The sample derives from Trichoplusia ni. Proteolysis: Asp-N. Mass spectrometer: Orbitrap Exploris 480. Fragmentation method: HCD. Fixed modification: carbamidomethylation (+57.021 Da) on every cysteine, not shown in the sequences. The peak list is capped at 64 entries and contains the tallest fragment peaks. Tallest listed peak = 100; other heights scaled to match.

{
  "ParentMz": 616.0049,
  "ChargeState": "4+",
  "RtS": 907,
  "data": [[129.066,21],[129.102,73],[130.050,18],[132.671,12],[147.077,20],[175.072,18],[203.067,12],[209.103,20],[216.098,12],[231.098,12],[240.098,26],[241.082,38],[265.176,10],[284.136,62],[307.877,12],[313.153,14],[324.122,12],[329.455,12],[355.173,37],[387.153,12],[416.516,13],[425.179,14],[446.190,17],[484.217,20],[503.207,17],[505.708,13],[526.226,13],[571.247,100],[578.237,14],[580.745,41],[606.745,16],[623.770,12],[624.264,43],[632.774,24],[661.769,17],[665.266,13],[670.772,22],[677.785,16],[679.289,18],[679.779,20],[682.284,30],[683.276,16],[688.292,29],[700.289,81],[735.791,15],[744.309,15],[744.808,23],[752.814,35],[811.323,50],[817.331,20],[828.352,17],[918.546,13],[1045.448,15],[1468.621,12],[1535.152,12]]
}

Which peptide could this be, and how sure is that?
DSKDGGDKNQDSQEEQESEAHQ (0.99)

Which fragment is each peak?
129.066 is y1-H2O; 130.050 is y1-NH3; 147.077 is y1; 175.072 is a2; 203.067 is b2; 209.103 is internal AH; 216.098 is internal SQ; 284.136 is y2; 313.153 is b3-H2O; 355.173 is y3; 387.153 is internal QEE; 416.516 is b12(3+); 425.179 is internal SEAH; 446.190 is b4; 484.217 is y4; 503.207 is b5; 571.247 is y5; 580.745 is b11(2+); 624.264 is b12(2+); 679.289 is b13-H2O(2+); 679.779 is b13-NH3(2+); 682.284 is y6-H2O; 688.292 is b13(2+); 700.289 is y6; 744.309 is b14-NH3(2+); 744.808 is b14-NH3(2+) iso1; 752.814 is b14(2+); 811.323 is y7-NH3; 817.331 is b15(2+); 828.352 is y7; 1045.448 is b10